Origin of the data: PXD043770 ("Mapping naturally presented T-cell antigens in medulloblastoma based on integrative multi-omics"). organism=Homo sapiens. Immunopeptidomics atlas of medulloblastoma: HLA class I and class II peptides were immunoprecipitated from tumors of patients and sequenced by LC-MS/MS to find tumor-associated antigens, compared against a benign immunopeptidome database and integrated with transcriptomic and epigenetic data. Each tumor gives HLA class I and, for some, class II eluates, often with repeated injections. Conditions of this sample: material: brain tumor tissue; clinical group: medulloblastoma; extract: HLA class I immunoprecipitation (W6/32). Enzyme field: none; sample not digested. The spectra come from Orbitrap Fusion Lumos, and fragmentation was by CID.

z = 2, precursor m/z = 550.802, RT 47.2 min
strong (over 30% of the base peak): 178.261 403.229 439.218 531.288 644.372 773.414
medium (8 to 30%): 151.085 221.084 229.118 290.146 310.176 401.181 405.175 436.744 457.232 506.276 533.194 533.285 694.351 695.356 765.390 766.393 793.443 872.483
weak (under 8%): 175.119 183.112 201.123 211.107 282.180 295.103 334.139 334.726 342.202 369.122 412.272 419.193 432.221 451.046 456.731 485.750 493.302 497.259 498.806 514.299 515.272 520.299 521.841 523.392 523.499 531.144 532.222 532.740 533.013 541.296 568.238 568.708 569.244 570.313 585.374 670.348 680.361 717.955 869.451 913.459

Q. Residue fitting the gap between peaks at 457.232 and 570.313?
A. Taking the difference yields 113.081, in agreement with leucine or isoleucine (L/I), residue mass 113.084.

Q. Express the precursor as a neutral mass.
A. The neutral mass is 1099.589 Da, from (m/z − 1.00728) × 2.

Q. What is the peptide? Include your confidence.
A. EVVEIQIDR
How sure: 99%

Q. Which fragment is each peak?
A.
* 175.12 = y1+ +R
* 290.15 = y2+ +D
* 403.23 = y3+ +I
* 531.29 = y4+ +Q
* 644.37 = y5+ +I
* 773.41 = y6+ +E
* 872.48 = y7+ +V
* 436.74 = y7++
* 229.12 = b2+ +EV
* 457.23 = b4+ +VE
* 570.31 = b5+ +I
* 211.11 = b2-H2O+
* 310.18 = b3-H2O+
* 439.22 = b4-H2O+
* 680.36 = b6-H2O+
* 793.44 = b7-H2O+
* 201.12 = a2+
* 342.20 = VEI internal
Likely co-fragmented peptide: DAFAYVQER/2 at m/z 549.76, with b3+ 334.14, b4+ 405.18, y3+ 432.22, b5+ 568.24, y5+ 694.35, y6+ 765.39